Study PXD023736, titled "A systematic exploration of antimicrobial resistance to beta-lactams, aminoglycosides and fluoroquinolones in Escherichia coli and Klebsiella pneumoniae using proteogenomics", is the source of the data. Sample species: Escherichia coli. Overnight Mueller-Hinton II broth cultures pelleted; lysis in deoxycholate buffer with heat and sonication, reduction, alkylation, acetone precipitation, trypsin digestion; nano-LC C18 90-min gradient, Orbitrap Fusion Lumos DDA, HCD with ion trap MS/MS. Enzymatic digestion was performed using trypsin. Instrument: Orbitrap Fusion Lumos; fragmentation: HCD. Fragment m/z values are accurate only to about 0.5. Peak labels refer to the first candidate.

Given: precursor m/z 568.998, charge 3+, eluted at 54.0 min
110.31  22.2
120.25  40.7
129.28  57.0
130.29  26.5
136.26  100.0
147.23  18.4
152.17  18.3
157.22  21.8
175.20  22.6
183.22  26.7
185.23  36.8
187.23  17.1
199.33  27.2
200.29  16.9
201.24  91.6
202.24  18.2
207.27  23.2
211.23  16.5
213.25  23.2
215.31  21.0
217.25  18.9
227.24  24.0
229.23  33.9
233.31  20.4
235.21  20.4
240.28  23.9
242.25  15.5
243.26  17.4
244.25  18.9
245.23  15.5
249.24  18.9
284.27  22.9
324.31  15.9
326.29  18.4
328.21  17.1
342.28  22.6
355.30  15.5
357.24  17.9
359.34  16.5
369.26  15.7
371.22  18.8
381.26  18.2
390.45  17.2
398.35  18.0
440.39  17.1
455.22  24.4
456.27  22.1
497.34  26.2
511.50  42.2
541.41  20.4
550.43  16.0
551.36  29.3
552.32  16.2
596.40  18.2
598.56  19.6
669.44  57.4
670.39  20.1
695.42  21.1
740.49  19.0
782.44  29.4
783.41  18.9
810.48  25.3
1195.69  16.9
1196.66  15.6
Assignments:
b2 2+: 136.26
b6: 669.44
a1 or y1-H2O: 129.28
b7: 782.44
y4: 497.34
y7: 810.48
y2: 284.27
y6: 695.42
b6 13C: 670.39
b7 13C: 783.41
y4 2+: 249.24
y1: 147.23
y5: 596.40
y3-NH3: 381.26
y3: 398.35
a2: 243.26
Peptide: RNDIAVLLDVVVNHK [0.99]
Molecular formula: C75H129N23O22
Theoretical neutral mass: 1703.9683 Da
Share of listed intensity explained: 31%
Backbone bonds with an ion: 10 of 14
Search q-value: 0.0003
Protein: Cytoplasmic alpha-amylase (amyA, P26612)
Residues: 92-106
Protein's organism: Escherichia coli